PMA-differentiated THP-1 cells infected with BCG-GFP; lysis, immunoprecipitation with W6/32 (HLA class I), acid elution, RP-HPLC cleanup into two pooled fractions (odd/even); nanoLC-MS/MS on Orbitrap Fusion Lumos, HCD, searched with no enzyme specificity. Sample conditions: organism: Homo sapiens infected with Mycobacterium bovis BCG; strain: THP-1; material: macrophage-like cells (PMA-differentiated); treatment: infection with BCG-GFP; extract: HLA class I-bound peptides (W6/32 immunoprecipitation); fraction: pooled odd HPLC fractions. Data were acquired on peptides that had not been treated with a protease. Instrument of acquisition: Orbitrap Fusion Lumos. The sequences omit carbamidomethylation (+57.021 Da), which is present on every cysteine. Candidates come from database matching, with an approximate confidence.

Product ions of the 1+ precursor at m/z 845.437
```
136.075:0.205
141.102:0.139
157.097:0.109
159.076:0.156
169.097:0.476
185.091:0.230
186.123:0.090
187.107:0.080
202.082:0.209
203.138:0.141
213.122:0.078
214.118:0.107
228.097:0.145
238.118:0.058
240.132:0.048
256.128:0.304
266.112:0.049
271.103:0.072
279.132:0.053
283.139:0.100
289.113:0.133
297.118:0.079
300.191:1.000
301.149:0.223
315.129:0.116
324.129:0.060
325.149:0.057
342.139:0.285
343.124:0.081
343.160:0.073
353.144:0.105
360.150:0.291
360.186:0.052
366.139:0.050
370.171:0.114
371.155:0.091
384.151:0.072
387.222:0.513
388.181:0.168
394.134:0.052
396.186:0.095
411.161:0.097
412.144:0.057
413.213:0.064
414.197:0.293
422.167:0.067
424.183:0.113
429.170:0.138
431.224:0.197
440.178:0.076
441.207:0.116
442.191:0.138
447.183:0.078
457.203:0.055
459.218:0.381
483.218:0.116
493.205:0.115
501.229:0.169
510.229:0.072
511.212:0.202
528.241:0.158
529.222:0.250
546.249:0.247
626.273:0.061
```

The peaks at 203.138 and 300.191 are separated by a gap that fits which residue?
The gap equals 97.053 and corresponds to proline (P), which has a residue mass of 97.053.

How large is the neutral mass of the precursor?
The calculation (m/z − 1.00728) × 1 returns 844.430 Da.

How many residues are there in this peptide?
9 residues.

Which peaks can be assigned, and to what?
203.138 → y_2
300.191 → y_3
387.222 → y_4
159.076 → b_2
360.150 → b_4
459.218 → b_5
546.249 → b_6
342.139 → b_4-H2O
343.124 → b_4-NH3
441.207 → b_5-H2O
442.191 → b_5-NH3
528.241 → b_6-H2O
529.222 → b_6-NH3
626.273 → b_7-NH3
431.224 → a_5
238.118 → internal SPA-H2O
256.128 → internal SPA
271.103 → internal SSN-H2O
283.139 → internal SNV-H2O
289.113 → internal SSN
301.149 → internal SNV
388.181 → internal SSNV

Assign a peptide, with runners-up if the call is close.
ASSNVSPAL
Conf.: 0.99
Runners-up: nothing close